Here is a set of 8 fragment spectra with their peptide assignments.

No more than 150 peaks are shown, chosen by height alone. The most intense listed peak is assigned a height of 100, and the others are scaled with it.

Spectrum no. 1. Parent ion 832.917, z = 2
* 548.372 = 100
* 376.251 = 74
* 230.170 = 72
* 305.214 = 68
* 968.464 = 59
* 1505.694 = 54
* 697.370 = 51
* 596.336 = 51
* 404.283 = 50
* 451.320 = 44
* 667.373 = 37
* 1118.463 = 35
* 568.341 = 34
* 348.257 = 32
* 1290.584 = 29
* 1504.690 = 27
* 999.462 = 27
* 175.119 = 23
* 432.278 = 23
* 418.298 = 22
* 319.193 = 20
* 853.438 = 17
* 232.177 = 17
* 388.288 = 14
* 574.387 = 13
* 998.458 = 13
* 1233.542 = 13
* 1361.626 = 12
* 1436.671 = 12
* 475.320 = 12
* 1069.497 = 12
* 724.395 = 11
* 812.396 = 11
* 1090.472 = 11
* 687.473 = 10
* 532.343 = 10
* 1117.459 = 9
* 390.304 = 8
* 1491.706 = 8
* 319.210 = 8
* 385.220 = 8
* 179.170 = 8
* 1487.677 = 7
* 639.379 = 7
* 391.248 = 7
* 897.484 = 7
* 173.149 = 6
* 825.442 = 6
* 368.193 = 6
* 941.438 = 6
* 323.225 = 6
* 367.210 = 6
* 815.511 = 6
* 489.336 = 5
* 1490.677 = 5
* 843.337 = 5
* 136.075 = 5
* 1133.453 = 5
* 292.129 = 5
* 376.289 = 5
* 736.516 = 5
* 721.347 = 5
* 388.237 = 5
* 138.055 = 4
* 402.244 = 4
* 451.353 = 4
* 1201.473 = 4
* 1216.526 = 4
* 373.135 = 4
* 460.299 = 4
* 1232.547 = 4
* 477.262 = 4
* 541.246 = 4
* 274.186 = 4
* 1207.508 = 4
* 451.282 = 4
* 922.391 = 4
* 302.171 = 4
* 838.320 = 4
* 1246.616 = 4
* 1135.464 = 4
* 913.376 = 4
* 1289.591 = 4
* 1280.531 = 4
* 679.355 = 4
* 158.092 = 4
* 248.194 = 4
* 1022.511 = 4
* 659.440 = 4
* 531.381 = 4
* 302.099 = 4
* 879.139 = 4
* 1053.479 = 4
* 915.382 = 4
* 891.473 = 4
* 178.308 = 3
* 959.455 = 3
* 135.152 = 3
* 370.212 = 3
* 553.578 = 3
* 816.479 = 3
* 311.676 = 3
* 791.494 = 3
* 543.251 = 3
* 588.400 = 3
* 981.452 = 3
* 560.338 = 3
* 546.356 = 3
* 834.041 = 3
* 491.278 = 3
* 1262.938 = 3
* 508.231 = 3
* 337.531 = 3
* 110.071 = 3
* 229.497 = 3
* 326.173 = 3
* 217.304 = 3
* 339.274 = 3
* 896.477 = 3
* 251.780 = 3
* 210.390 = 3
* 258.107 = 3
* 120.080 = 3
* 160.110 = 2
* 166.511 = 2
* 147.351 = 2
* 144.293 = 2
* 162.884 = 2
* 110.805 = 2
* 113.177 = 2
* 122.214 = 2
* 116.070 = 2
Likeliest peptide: [+304.2071]-AGYAGEDC[+45.9877]PK[+304.2071]
Est. probability: 0.90
Measured neutral mass: 1663.819 Da
Identified fragments: 451.320 y1+; 548.372 y2+; 697.370 y3+; 812.396 y4+; 941.438 y5+; 998.458 y6+; 1069.497 y7+; 1289.591 y9+; 376.251 b1+; 596.336 b3+; 667.373 b4+; 724.395 b5+; 853.438 b6+; 968.464 b7+; 1117.459 b8+; 679.355 y3-H2O+; 348.257 a1+; 568.341 a3+; 639.379 a4+; 825.442 a6+; 258.107 int AGE; 292.129 int GYA; 302.099 int GED; 373.135 int AGED; 136.075 immonium Y; 305.214 tag ion; 135.152 tag reporter

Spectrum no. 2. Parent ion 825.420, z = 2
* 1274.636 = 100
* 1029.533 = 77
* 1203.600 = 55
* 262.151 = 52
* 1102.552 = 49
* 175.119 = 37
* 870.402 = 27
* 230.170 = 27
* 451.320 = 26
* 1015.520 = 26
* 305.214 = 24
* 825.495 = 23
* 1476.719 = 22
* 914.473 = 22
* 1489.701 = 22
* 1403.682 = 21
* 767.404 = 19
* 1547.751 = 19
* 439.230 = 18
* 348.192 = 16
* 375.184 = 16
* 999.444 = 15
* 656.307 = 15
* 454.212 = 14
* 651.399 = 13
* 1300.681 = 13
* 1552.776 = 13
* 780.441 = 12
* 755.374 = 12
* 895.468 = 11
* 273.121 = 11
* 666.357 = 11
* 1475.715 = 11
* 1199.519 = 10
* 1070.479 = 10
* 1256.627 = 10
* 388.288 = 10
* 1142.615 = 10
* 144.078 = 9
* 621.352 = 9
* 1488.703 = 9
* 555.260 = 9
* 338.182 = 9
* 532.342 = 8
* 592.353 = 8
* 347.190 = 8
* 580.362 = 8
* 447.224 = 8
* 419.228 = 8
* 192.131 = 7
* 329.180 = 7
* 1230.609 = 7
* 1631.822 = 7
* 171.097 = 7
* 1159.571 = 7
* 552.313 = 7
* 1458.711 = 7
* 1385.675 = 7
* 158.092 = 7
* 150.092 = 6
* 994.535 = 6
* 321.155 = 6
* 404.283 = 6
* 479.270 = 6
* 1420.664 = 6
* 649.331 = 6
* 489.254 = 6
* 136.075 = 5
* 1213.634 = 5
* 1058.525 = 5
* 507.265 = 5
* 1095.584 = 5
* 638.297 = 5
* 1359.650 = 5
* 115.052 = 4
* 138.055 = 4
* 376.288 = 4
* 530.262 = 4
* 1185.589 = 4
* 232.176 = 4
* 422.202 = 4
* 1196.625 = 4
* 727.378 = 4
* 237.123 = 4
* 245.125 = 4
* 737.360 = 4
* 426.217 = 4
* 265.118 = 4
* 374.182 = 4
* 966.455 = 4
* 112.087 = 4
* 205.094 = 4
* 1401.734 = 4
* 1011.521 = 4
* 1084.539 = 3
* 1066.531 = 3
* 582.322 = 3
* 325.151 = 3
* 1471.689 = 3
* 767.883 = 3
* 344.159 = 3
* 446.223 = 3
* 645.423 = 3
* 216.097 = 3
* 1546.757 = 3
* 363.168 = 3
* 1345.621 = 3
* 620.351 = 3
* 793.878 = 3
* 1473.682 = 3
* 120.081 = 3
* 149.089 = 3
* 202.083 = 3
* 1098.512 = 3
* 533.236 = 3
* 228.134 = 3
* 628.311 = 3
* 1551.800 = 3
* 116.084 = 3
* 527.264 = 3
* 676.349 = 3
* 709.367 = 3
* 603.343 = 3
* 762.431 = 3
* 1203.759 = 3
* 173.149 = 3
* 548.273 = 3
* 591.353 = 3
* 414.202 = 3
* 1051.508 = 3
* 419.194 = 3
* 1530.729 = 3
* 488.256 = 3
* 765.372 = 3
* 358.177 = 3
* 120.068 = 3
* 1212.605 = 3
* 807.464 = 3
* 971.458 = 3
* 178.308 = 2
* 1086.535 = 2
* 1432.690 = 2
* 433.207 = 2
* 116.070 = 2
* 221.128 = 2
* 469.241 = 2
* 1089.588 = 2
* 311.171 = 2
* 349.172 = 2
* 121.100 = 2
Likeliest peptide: [+304.2071]-C[+45.9877]TTVDEAEK[+304.2071]
Est. probability: 0.90
From protein: DENN domain-containing protein 5A (Dennd5a, Q6PAL8)
Residues: 629-637
Measured neutral mass: 1648.825 Da
Identified fragments: 451.320 y1+; 580.362 y2+; 651.399 y3+; 780.441 y4+; 895.468 y5+; 994.535 y6+; 1095.584 y7+; 1196.625 y8+; 454.212 b1+; 555.260 b2+; 656.307 b3+; 755.374 b4+; 870.402 b5+; 999.444 b6+; 1070.479 b7+; 1199.519 b8+; 762.431 y4-H2O+; 439.230 y5-H2O++; 489.254 y6-NH3++; 638.297 b3-H2O+; 737.360 b4-H2O+; 426.217 a1+; 527.264 a2+; 628.311 a3+; 727.378 a4+; 305.214 tag ion

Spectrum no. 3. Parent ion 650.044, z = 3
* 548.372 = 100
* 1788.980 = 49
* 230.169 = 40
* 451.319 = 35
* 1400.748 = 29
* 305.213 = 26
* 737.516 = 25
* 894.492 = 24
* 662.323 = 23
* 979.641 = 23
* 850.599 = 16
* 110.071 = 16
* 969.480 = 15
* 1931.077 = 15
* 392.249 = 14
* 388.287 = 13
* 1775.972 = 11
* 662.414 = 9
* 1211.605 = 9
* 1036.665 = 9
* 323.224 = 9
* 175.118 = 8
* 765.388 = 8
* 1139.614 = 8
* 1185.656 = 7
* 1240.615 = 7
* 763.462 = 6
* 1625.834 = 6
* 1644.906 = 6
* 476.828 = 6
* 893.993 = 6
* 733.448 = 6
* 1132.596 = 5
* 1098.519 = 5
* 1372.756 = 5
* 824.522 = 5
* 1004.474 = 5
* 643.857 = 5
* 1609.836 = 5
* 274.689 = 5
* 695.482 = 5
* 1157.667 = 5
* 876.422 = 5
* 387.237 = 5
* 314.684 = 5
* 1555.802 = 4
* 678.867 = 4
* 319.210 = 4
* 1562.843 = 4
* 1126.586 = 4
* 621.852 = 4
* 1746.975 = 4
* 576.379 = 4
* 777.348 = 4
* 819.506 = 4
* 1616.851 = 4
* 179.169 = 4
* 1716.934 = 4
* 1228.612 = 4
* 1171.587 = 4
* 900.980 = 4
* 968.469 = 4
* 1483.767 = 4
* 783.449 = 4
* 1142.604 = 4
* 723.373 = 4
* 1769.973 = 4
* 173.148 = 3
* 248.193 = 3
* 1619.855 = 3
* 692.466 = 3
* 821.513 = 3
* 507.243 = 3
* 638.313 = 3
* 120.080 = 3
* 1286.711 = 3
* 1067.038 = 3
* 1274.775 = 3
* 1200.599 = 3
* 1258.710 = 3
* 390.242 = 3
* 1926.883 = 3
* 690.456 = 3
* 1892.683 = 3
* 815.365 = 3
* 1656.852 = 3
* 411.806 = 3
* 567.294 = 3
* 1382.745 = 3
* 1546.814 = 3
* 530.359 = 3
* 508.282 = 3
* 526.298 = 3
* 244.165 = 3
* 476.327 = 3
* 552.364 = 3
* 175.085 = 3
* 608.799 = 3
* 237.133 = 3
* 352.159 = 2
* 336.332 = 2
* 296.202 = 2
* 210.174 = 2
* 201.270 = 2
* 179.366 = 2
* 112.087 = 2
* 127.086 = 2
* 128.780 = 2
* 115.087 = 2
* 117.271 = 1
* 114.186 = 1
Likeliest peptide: [+304.2071]-K[+304.2071]LEGC[+45.9877]TNPK[+304.2071]
Est. probability: 0.90
From protein: Shootin-1 (Shtn1, Q8K2Q9)
Residues: 546-554
Measured neutral mass: 1947.110 Da
Identified fragments: 451.319 y1+; 548.372 y2+; 274.689 y2++; 662.414 y3+; 763.462 y4+; 969.480 y6+; 1098.519 y7+; 1211.605 y8+; 737.516 b1+; 850.599 b2+; 979.641 b3+; 1036.665 b4+; 1185.656 b5+; 1286.711 b6+; 643.857 b6++; 1400.748 b7+; 530.359 y2-H2O+; 1382.745 b7-H2O+; 1157.667 a5+; 1258.710 a6+; 1372.756 a7+; 305.213 tag ion

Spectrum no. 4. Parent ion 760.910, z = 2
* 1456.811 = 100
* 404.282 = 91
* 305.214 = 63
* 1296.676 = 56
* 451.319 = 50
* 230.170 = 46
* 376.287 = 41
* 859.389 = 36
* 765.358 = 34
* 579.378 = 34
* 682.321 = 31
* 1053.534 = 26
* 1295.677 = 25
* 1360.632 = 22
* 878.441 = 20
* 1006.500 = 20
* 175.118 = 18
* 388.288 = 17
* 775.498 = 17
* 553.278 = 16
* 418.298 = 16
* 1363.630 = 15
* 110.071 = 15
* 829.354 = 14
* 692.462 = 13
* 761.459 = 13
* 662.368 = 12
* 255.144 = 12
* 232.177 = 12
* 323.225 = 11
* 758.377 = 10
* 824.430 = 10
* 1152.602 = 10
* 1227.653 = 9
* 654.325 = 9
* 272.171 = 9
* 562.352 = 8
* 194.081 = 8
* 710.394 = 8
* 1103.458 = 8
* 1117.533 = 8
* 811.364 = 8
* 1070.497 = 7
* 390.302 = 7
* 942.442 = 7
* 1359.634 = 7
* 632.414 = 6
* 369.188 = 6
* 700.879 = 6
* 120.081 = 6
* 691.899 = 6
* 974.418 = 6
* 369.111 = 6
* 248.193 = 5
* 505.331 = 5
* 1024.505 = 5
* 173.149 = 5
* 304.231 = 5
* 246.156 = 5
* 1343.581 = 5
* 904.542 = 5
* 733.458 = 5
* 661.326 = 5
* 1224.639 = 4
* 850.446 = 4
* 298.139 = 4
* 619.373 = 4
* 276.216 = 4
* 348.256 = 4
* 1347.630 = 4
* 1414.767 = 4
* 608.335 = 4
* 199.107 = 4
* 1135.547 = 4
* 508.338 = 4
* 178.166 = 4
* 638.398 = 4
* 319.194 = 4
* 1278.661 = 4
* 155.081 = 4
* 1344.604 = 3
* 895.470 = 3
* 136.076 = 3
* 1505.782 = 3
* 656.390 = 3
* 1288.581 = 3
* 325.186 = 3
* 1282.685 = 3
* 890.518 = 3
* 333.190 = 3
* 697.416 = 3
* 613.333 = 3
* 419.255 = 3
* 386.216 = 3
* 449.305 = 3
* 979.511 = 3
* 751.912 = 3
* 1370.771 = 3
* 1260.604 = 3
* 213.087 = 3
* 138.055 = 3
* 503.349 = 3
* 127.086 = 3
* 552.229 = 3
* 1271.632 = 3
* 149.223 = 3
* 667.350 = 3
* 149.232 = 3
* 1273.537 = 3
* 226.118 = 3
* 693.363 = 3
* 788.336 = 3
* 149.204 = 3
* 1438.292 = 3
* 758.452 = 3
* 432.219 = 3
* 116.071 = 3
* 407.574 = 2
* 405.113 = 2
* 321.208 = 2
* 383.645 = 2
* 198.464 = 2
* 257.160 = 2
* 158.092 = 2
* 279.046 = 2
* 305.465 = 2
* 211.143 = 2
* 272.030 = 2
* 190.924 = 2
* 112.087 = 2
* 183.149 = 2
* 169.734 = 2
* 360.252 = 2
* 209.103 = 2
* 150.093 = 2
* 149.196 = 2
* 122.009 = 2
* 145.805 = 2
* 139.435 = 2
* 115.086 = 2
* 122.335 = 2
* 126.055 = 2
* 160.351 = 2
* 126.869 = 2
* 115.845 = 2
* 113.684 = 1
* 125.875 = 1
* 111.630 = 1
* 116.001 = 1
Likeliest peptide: [+304.2071]-VC[+45.9877]EM[+15.9949]IQK[+304.2071]
Est. probability: 0.90
From protein: Lipopolysaccharide-binding protein (Lbp, Q61805)
Residues: 197-203
Measured neutral mass: 1519.805 Da
Identified fragments: 451.319 y1+; 579.378 y2+; 692.462 y3+; 1117.533 y6+; 404.282 b1+; 553.278 b2+; 682.321 b3+; 829.354 b4+; 942.442 b5+; 1070.497 b6+; 562.352 y2-NH3+; 775.498 y4-CH4SO+; 904.542 y5-CH4SO+; 1053.534 y6-CH4SO+; 765.358 b4-CH4SO+; 878.441 b5-CH4SO+; 1006.500 b6-CH4SO+; 376.287 a1+; 654.325 a3+; 305.214 tag ion

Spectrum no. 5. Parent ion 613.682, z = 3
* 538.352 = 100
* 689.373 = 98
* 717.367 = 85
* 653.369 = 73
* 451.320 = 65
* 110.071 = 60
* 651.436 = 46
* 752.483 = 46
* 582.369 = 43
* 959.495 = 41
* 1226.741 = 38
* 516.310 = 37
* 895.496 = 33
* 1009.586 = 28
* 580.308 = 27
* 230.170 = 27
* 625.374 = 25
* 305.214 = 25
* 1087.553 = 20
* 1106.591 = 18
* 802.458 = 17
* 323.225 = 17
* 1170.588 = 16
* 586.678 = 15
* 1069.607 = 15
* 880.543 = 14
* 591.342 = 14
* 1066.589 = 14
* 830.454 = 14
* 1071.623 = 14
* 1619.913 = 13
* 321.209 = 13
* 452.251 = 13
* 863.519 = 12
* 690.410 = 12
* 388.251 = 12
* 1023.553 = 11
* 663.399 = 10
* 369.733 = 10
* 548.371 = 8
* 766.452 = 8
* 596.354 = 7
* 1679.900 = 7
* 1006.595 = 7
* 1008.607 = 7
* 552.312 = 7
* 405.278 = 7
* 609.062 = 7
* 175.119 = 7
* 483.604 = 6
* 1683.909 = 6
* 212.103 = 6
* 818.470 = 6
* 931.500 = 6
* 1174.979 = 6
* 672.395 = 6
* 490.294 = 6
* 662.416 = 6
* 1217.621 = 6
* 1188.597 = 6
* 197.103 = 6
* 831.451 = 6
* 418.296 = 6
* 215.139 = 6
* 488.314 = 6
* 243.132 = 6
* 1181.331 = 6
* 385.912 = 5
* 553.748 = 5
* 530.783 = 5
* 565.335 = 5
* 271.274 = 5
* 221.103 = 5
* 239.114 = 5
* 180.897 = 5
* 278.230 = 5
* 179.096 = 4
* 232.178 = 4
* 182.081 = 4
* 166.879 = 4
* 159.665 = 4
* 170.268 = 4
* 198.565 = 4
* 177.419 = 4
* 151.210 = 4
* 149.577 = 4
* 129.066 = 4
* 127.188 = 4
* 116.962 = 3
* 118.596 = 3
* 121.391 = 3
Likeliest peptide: (tmtpro)-M(ox)QHLEQTLSK(tmtpro)
Est. probability: 0.99
Measured neutral mass: 1838.024 Da
Stretches of unproven order: none
Identified fragments: 451.320 y1+; 538.352 y2+; 651.436 y3+; 752.483 y4+; 880.543 y5+; 1009.586 y6+; 452.251 b1+; 580.308 b2+; 717.367 b3+; 830.454 b4+; 959.495 b5+; 1087.553 b6+; 1188.597 b7+; 863.519 y5-NH3+; 516.310 b2-CH4SO+; 653.369 b3-CH4SO+; 766.452 b4-CH4SO+; 895.496 b5-CH4SO+; 1023.553 b6-CH4SO+; 1170.588 b7-H2O+; 552.312 a2+; 689.373 a3+; 802.458 a4+; 931.500 a5+; 215.139 int TL; 243.132 int LE; 110.071 immonium H; 305.214 tag ion; 831.451 b4+ M+1

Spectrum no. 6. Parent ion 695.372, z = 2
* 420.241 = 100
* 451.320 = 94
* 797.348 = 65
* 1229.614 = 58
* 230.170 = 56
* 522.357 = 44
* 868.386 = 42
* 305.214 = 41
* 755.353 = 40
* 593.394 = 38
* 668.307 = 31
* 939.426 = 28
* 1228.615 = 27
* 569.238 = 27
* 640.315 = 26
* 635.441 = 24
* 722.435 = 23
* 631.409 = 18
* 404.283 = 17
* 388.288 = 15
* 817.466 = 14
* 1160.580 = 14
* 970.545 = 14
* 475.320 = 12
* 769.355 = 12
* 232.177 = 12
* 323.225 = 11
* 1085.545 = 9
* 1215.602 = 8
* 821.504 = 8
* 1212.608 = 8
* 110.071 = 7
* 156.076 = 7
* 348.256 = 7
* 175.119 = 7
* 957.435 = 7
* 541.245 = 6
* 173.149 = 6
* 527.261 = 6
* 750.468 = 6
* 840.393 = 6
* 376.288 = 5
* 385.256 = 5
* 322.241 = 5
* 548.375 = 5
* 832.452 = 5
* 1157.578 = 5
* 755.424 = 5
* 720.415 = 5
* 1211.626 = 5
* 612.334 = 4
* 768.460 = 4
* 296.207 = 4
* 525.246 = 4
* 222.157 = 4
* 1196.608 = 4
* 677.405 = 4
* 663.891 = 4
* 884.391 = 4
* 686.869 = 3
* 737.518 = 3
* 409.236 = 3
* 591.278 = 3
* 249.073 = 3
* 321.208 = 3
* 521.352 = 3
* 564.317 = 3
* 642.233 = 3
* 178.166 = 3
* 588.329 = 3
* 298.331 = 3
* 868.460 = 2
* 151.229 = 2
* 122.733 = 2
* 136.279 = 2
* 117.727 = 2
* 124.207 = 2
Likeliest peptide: [+304.2071]-DC[+45.9877]VEAAK[+304.2071]
Est. probability: 0.90
From protein: Vigilin (Hdlbp, Q8VDJ3)
Residues: 854-860
Measured neutral mass: 1388.729 Da
Identified fragments: 451.320 y1+; 522.357 y2+; 593.394 y3+; 722.435 y4+; 821.504 y5+; 420.241 b1+; 569.238 b2+; 668.307 b3+; 797.348 b4+; 868.386 b5+; 939.426 b6+; 541.245 a2+; 640.315 a3+; 769.355 a4+; 840.393 a5+; 249.073 int C[+45.9877]V; 305.214 tag ion

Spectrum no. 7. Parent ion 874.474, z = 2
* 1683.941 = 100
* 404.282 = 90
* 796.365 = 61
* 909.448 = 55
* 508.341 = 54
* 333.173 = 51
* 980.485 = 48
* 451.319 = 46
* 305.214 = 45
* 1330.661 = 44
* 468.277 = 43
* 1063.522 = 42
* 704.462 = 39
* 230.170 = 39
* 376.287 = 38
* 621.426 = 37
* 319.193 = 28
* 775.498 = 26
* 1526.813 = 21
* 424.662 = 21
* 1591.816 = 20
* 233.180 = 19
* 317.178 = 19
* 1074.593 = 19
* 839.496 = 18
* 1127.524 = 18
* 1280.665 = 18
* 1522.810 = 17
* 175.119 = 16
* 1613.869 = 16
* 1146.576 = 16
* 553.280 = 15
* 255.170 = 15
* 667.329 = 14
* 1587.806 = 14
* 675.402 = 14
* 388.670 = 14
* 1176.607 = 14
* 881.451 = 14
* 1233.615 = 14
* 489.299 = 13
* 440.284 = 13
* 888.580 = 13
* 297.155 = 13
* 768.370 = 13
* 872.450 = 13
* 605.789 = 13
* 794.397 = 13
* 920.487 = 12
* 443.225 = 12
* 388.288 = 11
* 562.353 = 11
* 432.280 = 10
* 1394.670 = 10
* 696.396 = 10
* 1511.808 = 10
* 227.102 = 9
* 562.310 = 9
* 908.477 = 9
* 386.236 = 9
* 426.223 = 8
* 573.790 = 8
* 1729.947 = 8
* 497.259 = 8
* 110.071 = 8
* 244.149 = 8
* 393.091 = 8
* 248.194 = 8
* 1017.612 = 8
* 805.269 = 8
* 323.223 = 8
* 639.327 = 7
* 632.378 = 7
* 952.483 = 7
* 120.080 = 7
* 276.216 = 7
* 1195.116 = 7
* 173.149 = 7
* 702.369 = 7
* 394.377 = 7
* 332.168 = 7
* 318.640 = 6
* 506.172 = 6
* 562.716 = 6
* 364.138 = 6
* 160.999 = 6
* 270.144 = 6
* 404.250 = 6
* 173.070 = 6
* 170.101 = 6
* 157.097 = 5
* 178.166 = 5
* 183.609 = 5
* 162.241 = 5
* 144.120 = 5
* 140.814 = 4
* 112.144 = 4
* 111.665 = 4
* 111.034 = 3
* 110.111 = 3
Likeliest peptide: [+304.2071]-VC[+45.9877]NELAM[+15.9949]LGK[+304.2071]
Est. probability: 0.90
From protein: Vitamin D-binding protein (Gc, P21614)
Residues: 28-37
Measured neutral mass: 1746.933 Da
Identified fragments: 451.319 y1+; 508.341 y2+; 621.426 y3+; 839.496 y5+; 404.282 b1+; 553.280 b2+; 667.329 b3+; 796.365 b4+; 909.448 b5+; 980.485 b6+; 1127.524 b7+; 704.462 y4-CH4SO+; 775.498 y5-CH4SO+; 888.580 y6-CH4SO+; 468.277 y6-NH3++; 1280.665 y9-CH4SO+; 1063.522 b7-CH4SO+; 1176.607 b8-CH4SO+; 376.287 a1+; 639.327 a3+; 768.370 a4+; 881.451 a5+; 393.091 int C[+45.9877]NE; 506.172 int C[+45.9877]NEL; 305.214 tag ion

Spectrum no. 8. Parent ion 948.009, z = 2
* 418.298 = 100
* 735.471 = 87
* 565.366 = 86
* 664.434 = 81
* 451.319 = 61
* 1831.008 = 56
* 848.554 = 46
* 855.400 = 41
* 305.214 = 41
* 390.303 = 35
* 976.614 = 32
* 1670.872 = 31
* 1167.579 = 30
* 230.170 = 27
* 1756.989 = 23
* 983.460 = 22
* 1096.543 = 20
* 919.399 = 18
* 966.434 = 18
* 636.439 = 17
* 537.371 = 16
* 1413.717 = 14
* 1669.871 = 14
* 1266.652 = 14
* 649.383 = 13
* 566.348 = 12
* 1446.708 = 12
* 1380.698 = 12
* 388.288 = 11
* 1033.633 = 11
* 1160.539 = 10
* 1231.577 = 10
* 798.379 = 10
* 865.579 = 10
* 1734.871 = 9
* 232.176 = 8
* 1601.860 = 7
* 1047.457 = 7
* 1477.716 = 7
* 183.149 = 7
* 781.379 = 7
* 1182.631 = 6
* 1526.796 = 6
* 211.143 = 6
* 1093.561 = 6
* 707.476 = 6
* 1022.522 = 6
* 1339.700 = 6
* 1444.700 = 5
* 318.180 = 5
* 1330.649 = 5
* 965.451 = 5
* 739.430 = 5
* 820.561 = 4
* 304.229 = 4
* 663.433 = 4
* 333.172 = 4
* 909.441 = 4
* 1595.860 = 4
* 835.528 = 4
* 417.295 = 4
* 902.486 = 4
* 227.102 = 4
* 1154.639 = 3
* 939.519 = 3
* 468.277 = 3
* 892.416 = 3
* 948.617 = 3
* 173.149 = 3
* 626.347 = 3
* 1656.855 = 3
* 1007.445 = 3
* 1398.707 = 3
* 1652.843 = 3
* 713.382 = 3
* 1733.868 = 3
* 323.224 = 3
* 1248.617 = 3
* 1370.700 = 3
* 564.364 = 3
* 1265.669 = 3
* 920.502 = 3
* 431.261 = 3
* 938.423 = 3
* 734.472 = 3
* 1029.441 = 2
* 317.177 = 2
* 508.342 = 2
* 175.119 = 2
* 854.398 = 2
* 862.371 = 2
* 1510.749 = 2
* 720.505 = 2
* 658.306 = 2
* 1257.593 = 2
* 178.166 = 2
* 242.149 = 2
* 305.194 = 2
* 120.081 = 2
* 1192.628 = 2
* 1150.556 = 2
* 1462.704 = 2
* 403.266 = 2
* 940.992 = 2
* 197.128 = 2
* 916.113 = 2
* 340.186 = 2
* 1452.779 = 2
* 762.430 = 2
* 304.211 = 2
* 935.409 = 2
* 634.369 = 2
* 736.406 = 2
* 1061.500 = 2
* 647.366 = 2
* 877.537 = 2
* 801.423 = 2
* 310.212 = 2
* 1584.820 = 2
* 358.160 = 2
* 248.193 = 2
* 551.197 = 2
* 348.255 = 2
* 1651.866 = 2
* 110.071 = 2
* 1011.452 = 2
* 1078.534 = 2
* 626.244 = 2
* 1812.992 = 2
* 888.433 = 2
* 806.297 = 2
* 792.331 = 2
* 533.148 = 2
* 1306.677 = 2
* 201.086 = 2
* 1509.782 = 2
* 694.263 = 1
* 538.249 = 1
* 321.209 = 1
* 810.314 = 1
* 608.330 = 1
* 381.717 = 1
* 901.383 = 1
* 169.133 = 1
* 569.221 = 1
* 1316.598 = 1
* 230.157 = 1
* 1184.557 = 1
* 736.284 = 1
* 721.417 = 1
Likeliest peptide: [+304.2071]-LFVALQGC[+45.9877]M[+15.9949]DK[+304.2071]
Est. probability: 0.90
From protein: Very long-chain specific acyl-CoA dehydrogenase, mitochondrial (Acadvl, P50544)
Residues: 471-481
Measured neutral mass: 1894.003 Da
Identified fragments: 451.319 y1+; 566.348 y2+; 713.382 y3+; 862.371 y4+; 919.399 y5+; 1047.457 y6+; 1160.539 y7+; 1231.577 y8+; 1330.649 y9+; 1477.716 y10+; 418.298 b1+; 565.366 b2+; 664.434 b3+; 735.471 b4+; 848.554 b5+; 976.614 b6+; 1033.633 b7+; 1182.631 b8+; 1444.700 b10+; 649.383 y3-CH4SO+; 798.379 y4-CH4SO+; 855.400 y5-CH4SO+; 901.383 y5-H2O+; 983.460 y6-CH4SO+; 1029.441 y6-H2O+; 1096.543 y7-CH4SO+; 1167.579 y8-CH4SO+; 1266.652 y9-CH4SO+; 1413.717 y10-CH4SO+; 1265.669 b9-CH4SO+; 1380.698 b10-CH4SO+; 390.303 a1+; 537.371 a2+; 636.439 a3+; 707.476 a4+; 820.561 a5+; 948.617 a6+; 1154.639 a8+; 242.149 int LQ; 318.180 int FVA; 120.081 immonium F; 305.214 tag ion

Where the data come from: The analysed material came from Mus musculus. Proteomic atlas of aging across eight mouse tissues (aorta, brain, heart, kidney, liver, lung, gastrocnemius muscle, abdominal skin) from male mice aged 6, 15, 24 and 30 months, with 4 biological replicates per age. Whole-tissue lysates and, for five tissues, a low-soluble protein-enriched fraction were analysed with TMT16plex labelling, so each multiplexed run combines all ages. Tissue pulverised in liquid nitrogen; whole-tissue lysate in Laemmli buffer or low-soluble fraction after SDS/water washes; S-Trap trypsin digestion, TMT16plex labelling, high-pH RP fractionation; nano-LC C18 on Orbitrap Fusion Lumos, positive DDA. Protein cleavage by trypsin. Run on Orbitrap Fusion Lumos.